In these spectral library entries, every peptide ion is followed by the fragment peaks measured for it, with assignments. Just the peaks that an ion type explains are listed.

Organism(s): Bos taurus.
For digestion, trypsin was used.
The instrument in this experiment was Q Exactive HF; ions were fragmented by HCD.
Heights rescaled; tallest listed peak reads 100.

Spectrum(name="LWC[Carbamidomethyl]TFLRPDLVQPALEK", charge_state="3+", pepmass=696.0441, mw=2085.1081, mz_values=[1109.618, 987.014, 897.542, 893.979, 885.473, 813.962, 763.437, 689.900, 685.387, 668.359, 633.362, 557.327, 460.278, 460.205, 411.223, 389.238, 347.117, 300.171, 297.154, 282.181, 276.156, 272.176, 258.144, 169.097, 159.092, 147.113, 141.102, 133.043, 130.086, 129.102, 120.081], intensity_values=[11, 16, 6, 100, 10, 42, 13, 8, 8, 14, 8, 64, 6, 7, 14, 20, 6, 48, 5, 12, 28, 73, 24, 19, 47, 25, 90, 7, 7, 12, 7], assignment=["y10", "y16^2", "y8", "y15^2", "y15-NH3^2", "y14^2", "y13^2", "y12^2", "y6", "y6-NH3", "y11^2", "y5", "y4", "b3", "int(PALE)", "y3", "int(WC[Carbamidomethyl])", "b2", "int(QPA)", "int(PAL)", "y2", "a2", "y2-H2O", "int(PA)", "immonium W", "y1", "int(PA-CO)", "immonium C(cam)", "y1-NH3", "y1-H2O", "immonium F"])
Estimated confidence: near certain

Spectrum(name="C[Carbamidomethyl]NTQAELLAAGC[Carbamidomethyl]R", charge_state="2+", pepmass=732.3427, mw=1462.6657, mz_values=[1189.601, 1088.558, 1071.525, 960.486, 889.451, 760.408, 647.331, 534.241, 463.211, 392.170, 376.127, 358.116, 289.095, 275.082, 175.118, 158.092, 133.043], intensity_values=[56, 47, 31, 100, 65, 39, 43, 62, 29, 27, 25, 21, 30, 45, 76, 21, 27], assignment=["y11", "y10", "y10-NH3", "y9", "y8", "y7", "y6", "y5", "y4", "y3", "b3", "b3-H2O", "int(AGC[Carbamidomethyl])", "b2", "y1", "y1-NH3", "a1"])
Estimated confidence: near certain

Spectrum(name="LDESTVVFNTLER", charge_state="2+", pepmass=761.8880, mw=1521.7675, mz_values=[1294.669, 1165.620, 1078.588, 977.538, 878.474, 779.401, 229.118, 201.124, 175.119, 158.093, 120.081], intensity_values=[17, 28, 31, 51, 100, 63, 32, 39, 91, 16, 26], assignment=["y11", "y10", "y9", "y8", "y7", "y6", "b2", "a2", "y1", "y1-NH3", "immonium F"])
Estimated confidence: near certain

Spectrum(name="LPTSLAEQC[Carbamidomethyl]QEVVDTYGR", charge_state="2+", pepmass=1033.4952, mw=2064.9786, mz_values=[1855.848, 1667.765, 1554.682, 1537.668, 1483.645, 1465.640, 1354.603, 1337.587, 1336.592, 1257.586, 1226.545, 1066.514, 1049.488, 1024.989, 976.948, 968.447, 938.455, 840.451, 809.411, 712.385, 710.343, 611.277, 599.303, 583.346, 555.348, 512.308, 496.250, 494.296, 484.311, 470.260, 399.223, 395.204, 381.212, 371.228, 312.193, 286.140, 268.129, 232.140, 211.144, 199.108, 183.149, 175.119, 171.113], intensity_values=[21, 19, 100, 9, 76, 12, 54, 30, 7, 7, 60, 25, 6, 18, 18, 10, 25, 8, 24, 12, 40, 43, 12, 15, 10, 12, 53, 14, 27, 19, 34, 13, 39, 14, 12, 13, 19, 19, 20, 13, 21, 16, 10], assignment=["y16", "y14", "y13", "y13-NH3", "y12", "y12-H2O", "y11", "y11-NH3", "y11-H2O", "b11", "y10", "y9", "y9-NH3", "precursor-NH3^2", "y17^2", "y17-NH3^2", "y8", "b8", "y7", "b7", "y6", "y5", "int(PTSLAE)", "b6", "a6", "b5", "y4", "b5-H2O", "a5", "int(PTSLA)", "b4", "y3", "b4-H2O", "a4", "b3", "int(PTS)", "int(PTS-H2O)", "y2", "b2", "int(PT)", "a2", "y1", "int(PT-CO)"])
Estimated confidence: near certain